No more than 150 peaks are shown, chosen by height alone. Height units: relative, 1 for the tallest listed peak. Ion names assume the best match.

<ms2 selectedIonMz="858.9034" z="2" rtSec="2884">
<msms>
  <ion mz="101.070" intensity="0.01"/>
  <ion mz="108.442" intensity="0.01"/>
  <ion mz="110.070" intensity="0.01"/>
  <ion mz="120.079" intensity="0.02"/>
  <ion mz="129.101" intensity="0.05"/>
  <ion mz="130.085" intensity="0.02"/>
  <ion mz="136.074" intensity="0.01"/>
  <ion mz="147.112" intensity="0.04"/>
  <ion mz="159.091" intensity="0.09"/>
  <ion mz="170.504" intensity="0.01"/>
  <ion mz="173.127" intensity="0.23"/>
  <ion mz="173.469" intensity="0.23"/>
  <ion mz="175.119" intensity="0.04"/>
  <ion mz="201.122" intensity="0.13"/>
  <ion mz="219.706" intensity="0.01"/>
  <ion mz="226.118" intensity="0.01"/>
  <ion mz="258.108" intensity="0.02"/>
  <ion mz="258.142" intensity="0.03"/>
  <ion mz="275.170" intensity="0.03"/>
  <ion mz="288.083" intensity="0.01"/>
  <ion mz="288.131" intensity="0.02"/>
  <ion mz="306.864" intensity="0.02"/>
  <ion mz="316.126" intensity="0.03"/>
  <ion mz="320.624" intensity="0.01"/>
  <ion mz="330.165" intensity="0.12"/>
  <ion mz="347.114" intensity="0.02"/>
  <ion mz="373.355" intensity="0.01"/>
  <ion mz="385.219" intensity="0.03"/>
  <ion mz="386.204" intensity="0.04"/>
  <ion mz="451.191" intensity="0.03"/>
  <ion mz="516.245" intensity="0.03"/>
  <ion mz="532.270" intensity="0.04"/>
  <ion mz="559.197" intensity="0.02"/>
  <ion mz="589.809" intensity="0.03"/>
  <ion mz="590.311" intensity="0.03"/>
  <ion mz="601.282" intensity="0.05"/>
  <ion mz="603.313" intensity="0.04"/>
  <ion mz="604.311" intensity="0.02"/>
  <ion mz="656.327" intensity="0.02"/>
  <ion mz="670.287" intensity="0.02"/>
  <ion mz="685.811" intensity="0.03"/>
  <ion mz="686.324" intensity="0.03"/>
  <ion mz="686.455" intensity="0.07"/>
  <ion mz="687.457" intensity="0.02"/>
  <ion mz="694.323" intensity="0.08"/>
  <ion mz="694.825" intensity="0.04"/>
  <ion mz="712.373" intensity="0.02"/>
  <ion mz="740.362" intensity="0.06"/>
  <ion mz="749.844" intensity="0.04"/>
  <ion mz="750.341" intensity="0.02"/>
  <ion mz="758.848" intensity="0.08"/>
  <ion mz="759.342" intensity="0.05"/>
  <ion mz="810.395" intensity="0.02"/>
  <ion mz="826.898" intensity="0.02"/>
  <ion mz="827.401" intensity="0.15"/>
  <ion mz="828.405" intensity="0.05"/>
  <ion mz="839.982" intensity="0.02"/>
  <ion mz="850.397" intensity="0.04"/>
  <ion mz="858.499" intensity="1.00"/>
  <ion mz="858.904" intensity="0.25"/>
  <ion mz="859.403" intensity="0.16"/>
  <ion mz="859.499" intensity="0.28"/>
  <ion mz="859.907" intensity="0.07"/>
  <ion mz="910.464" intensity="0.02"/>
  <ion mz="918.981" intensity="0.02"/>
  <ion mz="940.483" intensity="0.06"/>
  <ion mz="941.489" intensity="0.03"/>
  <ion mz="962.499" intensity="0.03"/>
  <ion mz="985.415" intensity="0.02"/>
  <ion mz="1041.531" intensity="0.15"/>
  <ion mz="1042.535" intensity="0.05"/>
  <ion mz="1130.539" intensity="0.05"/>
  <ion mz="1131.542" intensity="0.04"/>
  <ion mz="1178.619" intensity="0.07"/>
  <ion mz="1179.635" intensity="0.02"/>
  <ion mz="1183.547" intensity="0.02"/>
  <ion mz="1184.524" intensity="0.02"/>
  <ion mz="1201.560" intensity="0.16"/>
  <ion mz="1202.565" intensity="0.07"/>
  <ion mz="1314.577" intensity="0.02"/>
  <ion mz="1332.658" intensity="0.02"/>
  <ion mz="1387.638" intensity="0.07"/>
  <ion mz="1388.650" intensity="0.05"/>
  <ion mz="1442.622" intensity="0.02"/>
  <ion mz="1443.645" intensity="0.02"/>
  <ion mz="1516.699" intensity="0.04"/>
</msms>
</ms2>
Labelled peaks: 858.904 -> p^2 | 173.127 -> a2 | 859.403 -> p^2 iso1 | 1201.560 -> y10 | 827.401 -> y7 | 1041.531 -> y9 | 201.122 -> b2 | 330.165 -> b3 | 159.091 -> imm W | 694.323 -> y11^2 | 758.848 -> y12^2 | 1202.565 -> y10 iso1 | 859.907 -> p^2 iso2 | 1387.638 -> y11 | 740.362 -> y6 | 940.483 -> y8 | 129.101 -> y1-18 | 601.282 -> y10^2 | 1388.650 -> y11 iso1 | 1042.535 -> y9 iso1 | 828.405 -> y7 iso1 | 694.825 -> y11^2 iso1 | 603.313 -> y5 | 147.112 -> y1 | 532.270 -> y4 | 386.204 -> y3-17 | 1516.699 -> y12 | 749.844 -> y12-18^2 | 850.397 -> p-17^2 | 941.489 -> y8 iso1 | 275.170 -> y2 | 685.811 -> y11-17^2 | 258.142 -> y2-17 | 516.245 -> b4 | 385.219 -> y3-18 | 316.126 -> internal-EW | 750.341 -> y12-18^2 iso1 | 1314.577 -> b11 | 1184.524 -> y10-17 | 130.085 -> y1-17 | 1183.547 -> y10-18 | 347.114 -> internal-WC[+57.0215] | 1442.622 -> b12 | 604.311 -> y5 iso1 | 258.108 -> internal-EQ | 101.070 -> imm Q | 110.070 -> imm H
Peptide call: SIEWC[+57.0215]TISHAEQQK, probability 0.99
PTMs: carbamidomethylation on C5; Chemical formula: C73H113N21O25S; Calculated mass: 1715.7937 Da; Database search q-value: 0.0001; Measured neutral mass: 1715.792 Da; Order not fixed by the main ion series: S1-I2

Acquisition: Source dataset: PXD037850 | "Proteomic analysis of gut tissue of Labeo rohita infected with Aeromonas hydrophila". Organism(s): Labeo rohita. Sample conditions: material: intestine tissue; treatment: vehicle (PBS injection); time: 48 hours post infection. Protease: trypsin. Acquisition details: instrument Orbitrap Fusion, fragmentation HCD.